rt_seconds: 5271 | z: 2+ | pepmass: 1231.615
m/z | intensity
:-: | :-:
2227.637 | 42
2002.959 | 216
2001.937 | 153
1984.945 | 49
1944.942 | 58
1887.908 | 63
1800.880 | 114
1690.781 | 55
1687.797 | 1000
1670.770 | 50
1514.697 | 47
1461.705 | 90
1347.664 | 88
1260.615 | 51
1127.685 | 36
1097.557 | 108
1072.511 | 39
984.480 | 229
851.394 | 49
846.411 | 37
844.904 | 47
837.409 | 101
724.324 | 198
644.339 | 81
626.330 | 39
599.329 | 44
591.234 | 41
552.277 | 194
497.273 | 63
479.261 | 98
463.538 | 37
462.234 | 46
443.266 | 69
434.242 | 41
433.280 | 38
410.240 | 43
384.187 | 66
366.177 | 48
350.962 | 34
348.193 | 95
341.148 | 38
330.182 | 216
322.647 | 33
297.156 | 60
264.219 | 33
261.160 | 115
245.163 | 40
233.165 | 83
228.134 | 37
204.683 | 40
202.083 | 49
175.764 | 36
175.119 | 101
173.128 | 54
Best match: LFSIGGSLPENSYIFLGDYVDR
How sure: 99%
Also possible: -
Elemental formula: C114H168N26O35
Explained intensity: 70%
Backbone bonds with an ion: 16 of 21
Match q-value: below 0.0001
Observed mass: 2461.215 Da
Order taken from the database: L1-F2, P9-E10, G17-D18, Y19-D21
Assigned peaks:
175.119  y1
552.277  y4
724.324  y6
837.409  y7
984.480  y8
1097.557  y9
1260.615  y10
1347.664  y11
1461.705  y12
1687.797  y14
1800.880  y15
1887.908  y16
1944.942  y17
2001.937  y18
261.160  b2
348.193  b3
1670.770  y14-17
1984.945  y18-17
330.182  b3-18
443.266  b4-18
644.339  b7-18
233.165  a2
202.083  NS internal
228.134  IGG internal
341.148  PEN internal

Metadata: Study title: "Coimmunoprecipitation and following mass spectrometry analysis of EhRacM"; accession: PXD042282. Origin (species): Entamoeba histolytica HM-1:IMSS. Recorded for this sample: strain: HM-1:IMSS; material: trophozoites; genotype: HA-EhRacM overexpression; treatment: DSP crosslinking; medium: BIS medium; extract: anti-HA co-immunoprecipitation eluate. The protein sample was treated with trypsin for digestion. Which instrument? Orbitrap Fusion Lumos.